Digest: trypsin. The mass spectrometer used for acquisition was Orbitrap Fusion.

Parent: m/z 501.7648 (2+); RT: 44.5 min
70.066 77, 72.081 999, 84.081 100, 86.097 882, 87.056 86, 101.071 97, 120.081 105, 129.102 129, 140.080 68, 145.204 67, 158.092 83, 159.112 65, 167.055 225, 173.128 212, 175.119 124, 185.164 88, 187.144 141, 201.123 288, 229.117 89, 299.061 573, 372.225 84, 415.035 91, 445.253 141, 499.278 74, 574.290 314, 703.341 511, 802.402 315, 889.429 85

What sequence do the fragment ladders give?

From precursor m/z 501.7648 and charge 2+, the neutral mass comes to 1001.515 Da.

y series, read from the C-terminus, beginning at water plus a proton (19.018):
y1 175.119: +156.101 = R
y? 445.253: +270.134 = possibly N + R (order not shown)
y? 574.290: +129.037 = E
y? 703.341: +129.051 = E
y? 802.402: +99.061 = V
y? 889.429: +87.027 = S
Remainder from the last y ion to MH+: 113.09 = L/I

These steps get as far as LSVEE[270.134 Da]R, leaving the gaps open. L = Leu or Ile.

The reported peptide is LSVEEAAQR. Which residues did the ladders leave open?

270.134: AAQ, 270.133 by calculation
Total: 1001.514 Da calculated, 1001.515 Da from the precursor.

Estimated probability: 0.99
Explained peaks: 175.119 = y1; 445.253 = y4; 574.290 = y5; 703.341 = y6; 802.402 = y7; 889.429 = y8; 201.123 = b2; 158.092 = y1-NH3; 173.128 = a2; 229.117 = int. VE; 72.081 = V immonium; 86.097 = L/I immonium; 101.071 = Q immonium